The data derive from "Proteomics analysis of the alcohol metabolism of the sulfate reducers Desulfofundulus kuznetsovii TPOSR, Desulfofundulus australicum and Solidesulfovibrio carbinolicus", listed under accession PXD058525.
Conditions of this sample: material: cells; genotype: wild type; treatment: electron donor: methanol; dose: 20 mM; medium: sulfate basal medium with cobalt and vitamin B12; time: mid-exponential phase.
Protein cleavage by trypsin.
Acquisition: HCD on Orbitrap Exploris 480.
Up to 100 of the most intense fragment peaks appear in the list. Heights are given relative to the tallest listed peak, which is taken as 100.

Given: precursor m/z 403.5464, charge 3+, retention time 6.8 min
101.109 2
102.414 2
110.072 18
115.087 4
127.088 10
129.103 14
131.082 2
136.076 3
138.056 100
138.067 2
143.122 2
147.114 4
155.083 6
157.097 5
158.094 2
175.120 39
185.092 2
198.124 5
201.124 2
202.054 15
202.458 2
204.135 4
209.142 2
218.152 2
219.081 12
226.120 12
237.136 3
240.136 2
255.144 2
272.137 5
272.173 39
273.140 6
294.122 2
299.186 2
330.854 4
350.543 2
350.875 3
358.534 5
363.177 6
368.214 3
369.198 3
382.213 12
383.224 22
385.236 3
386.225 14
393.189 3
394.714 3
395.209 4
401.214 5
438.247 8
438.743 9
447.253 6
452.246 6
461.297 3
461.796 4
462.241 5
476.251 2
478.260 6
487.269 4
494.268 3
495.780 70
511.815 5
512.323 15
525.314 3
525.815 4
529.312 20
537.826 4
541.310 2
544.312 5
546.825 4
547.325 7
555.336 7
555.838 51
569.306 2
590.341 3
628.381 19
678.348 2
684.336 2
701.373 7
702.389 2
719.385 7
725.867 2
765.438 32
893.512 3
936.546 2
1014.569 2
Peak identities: 175.120 y1 +R, 272.173 y2 +P, 401.214 y3 +E, 529.312 y4 +K, 628.381 y5 +V, 765.438 y6 +H, 383.224 y6²⁺, 447.253 y7²⁺ +Q, 495.780 y8²⁺ +P, 330.854 y8³⁺, 219.081 b2 +AM[+15.9949], 158.094 y1-NH3, 255.144 y2-NH3, 438.247 y7-H2O²⁺, 438.743 y7-NH3²⁺, 487.269 y8-NH3²⁺, 155.083 b2-CH4SO, 382.213 parent-CH4SO³⁺, 198.124 int. PQ-CO, 209.142 int. HV-CO, 226.120 int. PQ, 237.136 int. HV, 363.177 int. PQH, 590.341 int. PQHVK, 719.385 int. PQHVKE, 101.109 imm(K), 110.072 imm(H)
Call: AM[+15.9949]PQHVKEPR
Reliability: very strong
Modifications: oxidation on M2
Monoisotopic mass: 1207.6132 Da
Precursor mass error: +3.5 ppm
Intensity explained: 48%
Protein: Dissimilatory-type sulfite reductase subunit alpha (dsrA, A0A4P6I528)
Stretches of unproven order: A1-M2